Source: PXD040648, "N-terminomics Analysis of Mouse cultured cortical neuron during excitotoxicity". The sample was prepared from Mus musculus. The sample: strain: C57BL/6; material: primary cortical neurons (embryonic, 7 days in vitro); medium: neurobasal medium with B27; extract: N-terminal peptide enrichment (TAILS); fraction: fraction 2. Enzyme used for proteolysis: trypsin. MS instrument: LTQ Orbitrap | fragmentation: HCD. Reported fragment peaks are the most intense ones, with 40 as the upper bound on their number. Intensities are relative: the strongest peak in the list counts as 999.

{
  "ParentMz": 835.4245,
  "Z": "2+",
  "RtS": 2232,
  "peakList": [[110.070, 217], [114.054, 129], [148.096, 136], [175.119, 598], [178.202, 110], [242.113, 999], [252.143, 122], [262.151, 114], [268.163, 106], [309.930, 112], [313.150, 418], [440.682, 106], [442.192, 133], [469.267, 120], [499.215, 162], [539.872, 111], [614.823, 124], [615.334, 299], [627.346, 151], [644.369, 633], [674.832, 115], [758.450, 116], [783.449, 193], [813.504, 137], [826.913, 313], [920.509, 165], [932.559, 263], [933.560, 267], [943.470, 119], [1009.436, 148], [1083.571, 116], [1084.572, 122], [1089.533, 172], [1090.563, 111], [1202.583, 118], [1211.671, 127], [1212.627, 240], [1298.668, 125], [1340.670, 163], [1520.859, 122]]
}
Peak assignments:
175.12  y1 +R
262.15  y2 +S
644.37  y6
469.27  y8 2+ +HR
614.82  y11 2+ +GAY
114.05  b1 +[Acetyl]-A
242.11  b2 +Q
313.15  b3 +A
442.19  b4 +E
499.22  b5 +G
627.35  y6-NH3
783.45  y7-NH3
920.51  y8-NH3
1083.57  y9-NH3
1340.67  y12-NH3
1009.44  b9-NH3
826.91  precursor-NH3 2+
110.07  immonium H
1084.57  y9-NH3 13C
Leading candidate: [Acetyl]-AQAEGAYHRPLATSR
ID confidence: secure, 99%
Competing matches: nothing close
Calculated monoisotopic mass: 1668.8332 Da; Mass error: +0.7 ppm; Cleavages seen: 9 of 14; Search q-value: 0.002; From protein: Vesicle transport protein USE1 (Use1, Q9CQ56); Residues: 2-16; Observed mass: 1668.834 Da